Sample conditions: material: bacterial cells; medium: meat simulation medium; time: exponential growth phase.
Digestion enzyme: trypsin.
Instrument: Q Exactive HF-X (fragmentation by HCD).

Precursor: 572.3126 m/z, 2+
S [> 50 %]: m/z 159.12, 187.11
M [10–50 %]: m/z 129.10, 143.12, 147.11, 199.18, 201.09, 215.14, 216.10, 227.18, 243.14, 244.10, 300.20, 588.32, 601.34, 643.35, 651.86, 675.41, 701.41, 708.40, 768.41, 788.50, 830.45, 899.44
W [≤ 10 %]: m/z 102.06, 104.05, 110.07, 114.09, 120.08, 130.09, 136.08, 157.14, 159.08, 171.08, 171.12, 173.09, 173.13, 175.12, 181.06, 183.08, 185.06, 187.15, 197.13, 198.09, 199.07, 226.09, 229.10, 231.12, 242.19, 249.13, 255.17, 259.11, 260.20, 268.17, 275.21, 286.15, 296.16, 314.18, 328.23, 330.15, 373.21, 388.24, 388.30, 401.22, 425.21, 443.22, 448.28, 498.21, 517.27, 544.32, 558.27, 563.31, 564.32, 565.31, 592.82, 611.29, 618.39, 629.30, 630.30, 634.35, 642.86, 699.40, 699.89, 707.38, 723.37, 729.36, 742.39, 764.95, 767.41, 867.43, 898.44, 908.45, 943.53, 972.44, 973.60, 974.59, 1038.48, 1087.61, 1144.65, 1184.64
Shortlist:
1. EALEIAENVR (confidence 90%)
Modifications: none
Formula: C48H82N14O18
Calculated mass: 1142.5932 Da
Intensity explained: 12%
Backbone bonds with an ion: 6 of 9
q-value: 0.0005
Taxon: Carnobacterium divergens
Precursor neutral mass: 1142.611 Da
Residues the ladder does not order: E1-A2, A6-E7, N8-V9
Ions assigned: y5 588.32 | y6 701.41 | y7 830.45 | b2 201.09 | a1 102.06 | b3-H2O 296.16 | a2 173.09 | y1 175.12 | y8 943.53 | b3 314.18 | b4-H2O 425.21 | y3 388.24 | b2-H2O 183.08 | b4 443.22 | prec-H2O++ 563.31
Likely also present: SVLITGGNGQLGTELKK (3+), giving y1 147.11 | b2 187.11 | y2 275.21 | b3 300.20 | y3 388.30 | y5 618.39 | y6 675.41 | y7 788.50 | y11 1144.65